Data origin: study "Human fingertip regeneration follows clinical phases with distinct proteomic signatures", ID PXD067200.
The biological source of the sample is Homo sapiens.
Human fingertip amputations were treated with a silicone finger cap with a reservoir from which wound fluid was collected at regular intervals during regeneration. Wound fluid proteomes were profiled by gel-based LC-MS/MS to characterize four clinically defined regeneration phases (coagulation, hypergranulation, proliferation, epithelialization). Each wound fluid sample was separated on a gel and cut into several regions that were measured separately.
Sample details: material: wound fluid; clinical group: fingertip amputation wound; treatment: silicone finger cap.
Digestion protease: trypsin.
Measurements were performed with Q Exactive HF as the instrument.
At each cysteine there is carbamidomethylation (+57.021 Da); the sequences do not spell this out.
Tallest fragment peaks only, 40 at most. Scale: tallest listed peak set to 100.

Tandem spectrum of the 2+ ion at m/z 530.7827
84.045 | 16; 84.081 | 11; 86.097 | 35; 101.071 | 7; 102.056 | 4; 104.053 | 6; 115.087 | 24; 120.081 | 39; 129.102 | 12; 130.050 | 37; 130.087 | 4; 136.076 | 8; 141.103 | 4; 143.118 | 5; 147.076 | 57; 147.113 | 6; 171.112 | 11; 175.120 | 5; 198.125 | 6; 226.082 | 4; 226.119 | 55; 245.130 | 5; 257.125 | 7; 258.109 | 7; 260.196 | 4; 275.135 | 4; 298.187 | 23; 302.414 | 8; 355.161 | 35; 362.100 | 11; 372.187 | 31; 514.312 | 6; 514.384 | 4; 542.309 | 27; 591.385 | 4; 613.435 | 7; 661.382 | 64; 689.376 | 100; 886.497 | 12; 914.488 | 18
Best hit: (fo)-IRPFFPQQ
Est. probability: 0.85
Mods: formylation on the N-terminus | Theoretical neutral mass: 1059.5502 Da | Explained intensity: 81% | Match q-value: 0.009 | Protein match: Fibrinogen beta chain (FGB, P02675) | Protein's organism: Homo sapiens | Measured neutral mass: 1059.551 Da | Order not fixed by the main ion series: I1-R2, P3-F4
Identified fragments: 84.05: imm Q-NH3, 86.10: imm L/I, 101.07: imm Q, 120.08: imm F, 130.05: y1-NH3, 147.08: y1, 198.13: int(PQ-CO), 226.12: int(PQ), 245.13: int(PF), 257.13: y2-H2O, 258.11: y2-NH3, 275.14: y2, 298.19: b2, 355.16: y3-NH3, 372.19: y3, 514.31: a4, 542.31: b4, 661.38: a5, 689.38: b5, 886.50: a7, 914.49: b7